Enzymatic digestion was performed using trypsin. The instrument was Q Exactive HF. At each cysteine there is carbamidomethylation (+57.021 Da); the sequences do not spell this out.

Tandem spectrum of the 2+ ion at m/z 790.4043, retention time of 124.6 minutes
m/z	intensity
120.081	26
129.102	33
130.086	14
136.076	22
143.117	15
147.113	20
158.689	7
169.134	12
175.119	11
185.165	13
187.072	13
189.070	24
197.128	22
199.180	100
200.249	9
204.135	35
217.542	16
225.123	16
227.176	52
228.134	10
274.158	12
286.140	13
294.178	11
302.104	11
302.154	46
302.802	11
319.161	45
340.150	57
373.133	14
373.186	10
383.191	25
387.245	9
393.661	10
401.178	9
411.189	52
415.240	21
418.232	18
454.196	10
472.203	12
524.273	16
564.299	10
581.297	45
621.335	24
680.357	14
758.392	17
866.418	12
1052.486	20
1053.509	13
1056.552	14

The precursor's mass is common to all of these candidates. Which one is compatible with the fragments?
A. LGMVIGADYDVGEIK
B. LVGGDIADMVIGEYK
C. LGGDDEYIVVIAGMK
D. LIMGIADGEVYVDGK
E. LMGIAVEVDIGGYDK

Best fit: D
Totals of matched b and y ions: 2 for A, 1 for B, 2 for C, 10 for D and 4 for E.

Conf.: 0.99
Ions assigned:
129.102: y1-H2O
130.086: y1-NH3
136.076: Y immonium
147.113: y1
199.180: a2
204.135: y2
227.176: b2
286.140: internal GEV
302.154: internal IMG
319.161: y3
373.133: internal ADGE
387.245: a4
415.240: b4
418.232: y4
581.297: y5
680.357: y6
866.418: y8
1052.486: y10